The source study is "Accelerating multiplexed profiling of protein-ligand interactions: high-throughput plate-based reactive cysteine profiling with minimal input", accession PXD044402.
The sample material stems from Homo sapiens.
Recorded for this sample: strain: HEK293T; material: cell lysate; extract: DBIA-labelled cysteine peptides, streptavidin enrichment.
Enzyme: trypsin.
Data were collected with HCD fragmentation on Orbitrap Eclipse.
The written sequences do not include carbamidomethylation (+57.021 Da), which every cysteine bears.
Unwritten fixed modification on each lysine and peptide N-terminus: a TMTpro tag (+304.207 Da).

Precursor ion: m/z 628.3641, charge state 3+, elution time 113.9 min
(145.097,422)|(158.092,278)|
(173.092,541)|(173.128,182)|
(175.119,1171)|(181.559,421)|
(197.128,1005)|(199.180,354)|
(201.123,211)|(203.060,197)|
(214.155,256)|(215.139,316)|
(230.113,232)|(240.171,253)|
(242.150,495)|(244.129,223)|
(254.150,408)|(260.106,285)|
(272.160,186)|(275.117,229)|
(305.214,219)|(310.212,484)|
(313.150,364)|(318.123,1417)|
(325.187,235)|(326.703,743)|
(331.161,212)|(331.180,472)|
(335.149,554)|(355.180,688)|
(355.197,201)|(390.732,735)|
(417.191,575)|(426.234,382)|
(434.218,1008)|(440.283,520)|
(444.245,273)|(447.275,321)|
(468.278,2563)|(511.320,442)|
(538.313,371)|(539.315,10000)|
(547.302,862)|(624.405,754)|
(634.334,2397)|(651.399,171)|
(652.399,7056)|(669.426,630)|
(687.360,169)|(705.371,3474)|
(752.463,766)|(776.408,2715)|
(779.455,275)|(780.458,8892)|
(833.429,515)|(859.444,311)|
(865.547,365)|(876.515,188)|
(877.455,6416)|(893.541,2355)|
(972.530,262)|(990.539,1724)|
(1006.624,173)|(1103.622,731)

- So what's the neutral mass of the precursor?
  The m/z less the proton mass (1.00728), all multiplied by 3, is 1882.070 Da.

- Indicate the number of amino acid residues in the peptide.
  Its length is 14 residues.

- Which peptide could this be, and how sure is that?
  {"YAIQLITAASLVCR": "99%"}

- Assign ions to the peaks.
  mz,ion
175.119,y1+
335.149,y2+
434.218,y3+
547.302,y4+
634.334,y5+
705.371,y6+
776.408,y7+
877.455,y8+
990.539,y9+
1103.622,y10+
468.278,b1+
539.315,b2+
652.399,b3+
780.458,b4+
893.541,b5+
1006.624,b6+
158.092,y1-NH3+
318.123,y2-NH3+
417.191,y3-NH3+
687.360,y6-H2O+
859.444,y8-H2O+
972.530,y9-H2O+
876.515,b5-NH3+
440.283,a1+
511.320,a2+
624.405,a3+
752.463,a4+
865.547,a5+
145.097,internal TA-CO
173.092,internal TA
173.128,internal SL-CO
197.128,internal IT-H2O
201.123,internal SL
214.155,internal IQ-CO
215.139,internal IT
230.113,internal AAS
242.150,internal IQ
244.129,internal TAA
254.150,internal ASL-H2O
260.106,internal VC
272.160,internal ASL
331.161,internal TAAS
305.214,intact tag

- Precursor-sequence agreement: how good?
  m/z (calc) = 628.3630; error = +1.8 ppm.

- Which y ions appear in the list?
  y1, y2, y3, y4, y5, y6, y7, y8, y9 and y10.